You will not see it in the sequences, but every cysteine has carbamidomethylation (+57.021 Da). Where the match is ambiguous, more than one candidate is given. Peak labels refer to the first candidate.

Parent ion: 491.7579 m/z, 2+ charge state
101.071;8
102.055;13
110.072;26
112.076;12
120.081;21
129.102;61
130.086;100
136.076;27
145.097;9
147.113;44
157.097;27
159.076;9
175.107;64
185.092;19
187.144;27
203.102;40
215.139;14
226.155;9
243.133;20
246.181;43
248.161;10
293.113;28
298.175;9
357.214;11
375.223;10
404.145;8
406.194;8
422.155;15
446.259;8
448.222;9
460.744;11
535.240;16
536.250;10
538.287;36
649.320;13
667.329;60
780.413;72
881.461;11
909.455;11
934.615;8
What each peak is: {"102.055": "imm. E", "129.102": "y1-H2O", "130.086": "y1-NH3", "136.076": "imm. Y", "147.113": "y1", "175.107": "a2", "185.092": "b2-H2O", "187.144": "int. TI-CO", "203.102": "b2", "215.139": "int. TI", "243.133": "int. IE", "246.181": "y2", "293.113": "int. EY", "298.175": "b3-H2O", "357.214": "y3-H2O", "375.223": "y3", "404.145": "int. EYE-H2O", "406.194": "int. IEY", "422.155": "int. EYE", "535.240": "int. IEYE", "538.287": "y4", "649.320": "y5-H2O", "667.329": "y5", "780.413": "y6", "881.461": "y7"}
Best hit: TTIEYEVK 0.99
Modified residues: none; Chemical formula: C44H71N9O16; Cleavages seen: 7 of 7; Source protein: Platelet endothelial cell adhesion molecule (Pecam1, Q08481); Protein's organism: Mus musculus

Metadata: The sample material stems from Mus musculus. Conditions of this sample: genotype: wild type; material: kidney; extract: integral membrane fraction (carbonate-extracted); time: adult. The peptides result from digestion with trypsin.